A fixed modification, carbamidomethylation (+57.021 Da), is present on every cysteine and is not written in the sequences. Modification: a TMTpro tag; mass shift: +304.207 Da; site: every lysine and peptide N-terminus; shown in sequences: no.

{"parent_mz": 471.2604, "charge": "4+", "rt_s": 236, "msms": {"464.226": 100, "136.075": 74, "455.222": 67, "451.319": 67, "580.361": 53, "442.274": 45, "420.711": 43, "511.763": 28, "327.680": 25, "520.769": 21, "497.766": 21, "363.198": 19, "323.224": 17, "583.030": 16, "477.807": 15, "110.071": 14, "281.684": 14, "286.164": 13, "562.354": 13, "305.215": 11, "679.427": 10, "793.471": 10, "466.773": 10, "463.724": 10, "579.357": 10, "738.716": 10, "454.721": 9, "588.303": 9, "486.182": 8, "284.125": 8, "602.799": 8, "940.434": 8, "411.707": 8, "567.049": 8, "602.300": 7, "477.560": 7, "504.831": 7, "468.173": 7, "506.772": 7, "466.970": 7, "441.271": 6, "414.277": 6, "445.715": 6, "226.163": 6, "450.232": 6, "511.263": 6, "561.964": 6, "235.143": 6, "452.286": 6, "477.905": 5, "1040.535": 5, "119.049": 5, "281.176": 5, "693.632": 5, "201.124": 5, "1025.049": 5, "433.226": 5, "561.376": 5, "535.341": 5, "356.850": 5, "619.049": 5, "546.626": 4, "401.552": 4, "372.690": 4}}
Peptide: HPDADSLYVEK - 99%
Precursor mass error: -0.2 ppm | Matched intensity: 67% | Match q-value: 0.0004 | Protein's organism: Homo sapiens | Residues whose order the peaks leave open: P2-D3
Identified fragments: 110.071 -> imm(H); 136.075 -> imm(Y); 201.124 -> int(SL); 226.163 -> y1++; 284.125 -> int(PDA); 305.215 -> tag ion; 327.680 -> b3++; 363.198 -> b4++; 411.707 -> b5-H2O++; 414.277 -> a1; 420.711 -> b5++; 442.274 -> b1; 451.319 -> y1; 455.222 -> b6-H2O++; 464.226 -> b6++; 486.182 -> int(PDADS); 511.763 -> b7-H2O++; 520.769 -> b7++; 562.354 -> y2-H2O; 580.361 -> y2; 602.300 -> b8++; 602.799 -> b8++ 13C; 679.427 -> y3; 1040.535 -> b7

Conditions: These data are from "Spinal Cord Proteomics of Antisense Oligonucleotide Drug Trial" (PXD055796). Material from Homo sapiens was analysed. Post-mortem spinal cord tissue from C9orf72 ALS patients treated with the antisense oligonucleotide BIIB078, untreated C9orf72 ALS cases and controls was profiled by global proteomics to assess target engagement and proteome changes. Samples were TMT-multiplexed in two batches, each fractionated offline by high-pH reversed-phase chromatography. Conditions of this sample: run type: fraction series; material: spinal cord tissue; extract: high-pH reversed-phase peptide fraction; fraction: 60. Peptides were generated by digestion with trypsin. The instrument was Orbitrap Astral, and the fragmentation method was HCD.